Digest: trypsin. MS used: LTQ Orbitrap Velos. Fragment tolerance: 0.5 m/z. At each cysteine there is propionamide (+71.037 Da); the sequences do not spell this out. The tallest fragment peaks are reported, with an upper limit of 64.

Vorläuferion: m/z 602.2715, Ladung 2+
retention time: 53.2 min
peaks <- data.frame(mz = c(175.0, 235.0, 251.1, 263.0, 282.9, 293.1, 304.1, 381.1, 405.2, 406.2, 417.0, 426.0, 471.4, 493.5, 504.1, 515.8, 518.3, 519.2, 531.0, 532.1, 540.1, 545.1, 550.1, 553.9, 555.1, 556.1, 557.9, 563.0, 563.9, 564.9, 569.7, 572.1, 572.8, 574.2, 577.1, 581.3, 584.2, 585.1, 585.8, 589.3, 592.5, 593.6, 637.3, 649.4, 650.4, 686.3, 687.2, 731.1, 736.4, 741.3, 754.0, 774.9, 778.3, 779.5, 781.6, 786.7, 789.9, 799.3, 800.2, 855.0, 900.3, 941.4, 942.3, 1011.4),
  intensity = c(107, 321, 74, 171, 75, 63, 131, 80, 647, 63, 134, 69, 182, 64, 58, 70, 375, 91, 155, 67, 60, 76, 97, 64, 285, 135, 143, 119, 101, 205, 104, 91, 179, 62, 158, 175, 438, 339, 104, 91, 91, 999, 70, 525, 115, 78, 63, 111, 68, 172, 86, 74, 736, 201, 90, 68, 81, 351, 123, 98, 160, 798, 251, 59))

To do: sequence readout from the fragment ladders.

The precursor ion (m/z 602.2715, charge 2+) has a neutral mass of 1202.528 Da.

y ladder from the C-terminus, baseline water + proton = 19.018:
y1 175.0: +156.0 = R
y2 304.1: +129.1 = E
y3 405.2: +101.1 = T
y4 518.3: +113.1 = L/I
y5 649.4: +131.1 = M
y6 778.3: +128.9 = E
y7 941.4: +163.1 = Y
Whole peptide (MH+) minus the last y ion: 262.1 = a gap that may be D + F, or D + M(+15.99), or M + M, or V + Y (this step gives no order)

b series read N-terminus first; origin at a proton (1.007):
b2 263.0: +262.0 = a gap that may be D + F, or D + M(+15.99), or M + M, or V + Y (this step gives no order)
b3 426.0: +163.0 = Y
b4 555.1: +129.1 = E
b5 686.3: +131.2 = M
b6 799.3: +113.0 = L/I
b7 900.3: +101.0 = T
From: last b ion; to: whole peptide (MH+ - H2O); difference: 285.2 = a gap that may be E + R, or V + W (this step gives no order)

Together the steps give <gap 262.0>YEMLTER, with each open stretch written as its mass. Each L may be isoleucine.

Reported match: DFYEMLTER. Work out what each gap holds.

DF accounts for the 262.0 gap (calc. 262.095).
The whole peptide comes to 1202.528 Da, against 1202.528 measured.

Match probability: 99%
Assignments: y1 175.0 | a2 235.0 | b2 263.0 | y2 304.1 | y3 405.2 | y3 isotope 406.2 | b3 426.0 | y7²⁺ 471.4 | y4 518.3 | y4 isotope 519.2 | b4 555.1 | b4 isotope 556.1 | parent-H2O²⁺ 593.6 | y5 649.4 | y5 isotope 650.4 | b5 686.3 | y6 778.3 | y6 isotope 779.5 | b6 799.3 | b6 isotope 800.2 | b7 900.3 | y7 941.4 | y7 isotope 942.3 | b8-H2O 1011.4